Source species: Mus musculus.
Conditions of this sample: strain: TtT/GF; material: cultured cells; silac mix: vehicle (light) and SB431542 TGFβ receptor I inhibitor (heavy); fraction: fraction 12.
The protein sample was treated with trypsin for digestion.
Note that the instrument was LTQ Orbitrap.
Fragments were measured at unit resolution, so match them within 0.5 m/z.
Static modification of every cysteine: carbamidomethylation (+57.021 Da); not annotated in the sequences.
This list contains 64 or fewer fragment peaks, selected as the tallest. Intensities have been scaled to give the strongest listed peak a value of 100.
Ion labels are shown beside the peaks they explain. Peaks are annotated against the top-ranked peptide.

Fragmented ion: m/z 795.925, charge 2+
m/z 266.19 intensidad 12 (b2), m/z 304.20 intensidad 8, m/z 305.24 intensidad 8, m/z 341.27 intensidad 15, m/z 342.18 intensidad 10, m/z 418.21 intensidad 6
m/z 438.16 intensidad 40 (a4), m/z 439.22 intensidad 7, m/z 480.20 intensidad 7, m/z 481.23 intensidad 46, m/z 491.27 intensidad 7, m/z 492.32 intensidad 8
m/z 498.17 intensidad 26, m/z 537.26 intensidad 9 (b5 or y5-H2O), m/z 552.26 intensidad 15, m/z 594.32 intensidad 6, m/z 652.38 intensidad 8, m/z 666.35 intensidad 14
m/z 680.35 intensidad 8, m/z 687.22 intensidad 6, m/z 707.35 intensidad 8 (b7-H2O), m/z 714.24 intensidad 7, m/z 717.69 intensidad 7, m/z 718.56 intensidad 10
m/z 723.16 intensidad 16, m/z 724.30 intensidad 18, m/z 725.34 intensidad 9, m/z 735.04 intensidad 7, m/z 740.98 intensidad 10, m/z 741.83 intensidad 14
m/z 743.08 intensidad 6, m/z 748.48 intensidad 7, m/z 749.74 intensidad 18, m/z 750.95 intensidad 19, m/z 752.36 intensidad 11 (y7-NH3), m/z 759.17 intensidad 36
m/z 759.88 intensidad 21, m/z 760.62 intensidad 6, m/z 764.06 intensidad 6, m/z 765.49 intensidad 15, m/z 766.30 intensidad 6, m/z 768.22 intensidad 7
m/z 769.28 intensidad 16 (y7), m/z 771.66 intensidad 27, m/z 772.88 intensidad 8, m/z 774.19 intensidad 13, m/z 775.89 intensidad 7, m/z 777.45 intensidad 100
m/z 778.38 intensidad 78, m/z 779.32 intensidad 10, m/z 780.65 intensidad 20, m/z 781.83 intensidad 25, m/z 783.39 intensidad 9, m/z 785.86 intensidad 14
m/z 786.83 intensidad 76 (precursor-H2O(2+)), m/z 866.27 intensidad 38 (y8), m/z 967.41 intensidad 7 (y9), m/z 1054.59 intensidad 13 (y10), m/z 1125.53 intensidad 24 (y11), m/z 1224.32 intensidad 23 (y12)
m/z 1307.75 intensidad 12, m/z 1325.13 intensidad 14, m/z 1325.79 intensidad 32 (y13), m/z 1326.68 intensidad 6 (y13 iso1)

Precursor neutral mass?
The m/z less the proton mass (1.00728), all multiplied by 2, is 1589.835 Da.

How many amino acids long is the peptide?
15 residues.

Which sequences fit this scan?
HQTVASTPLTSVTDK(+6.02) (99%)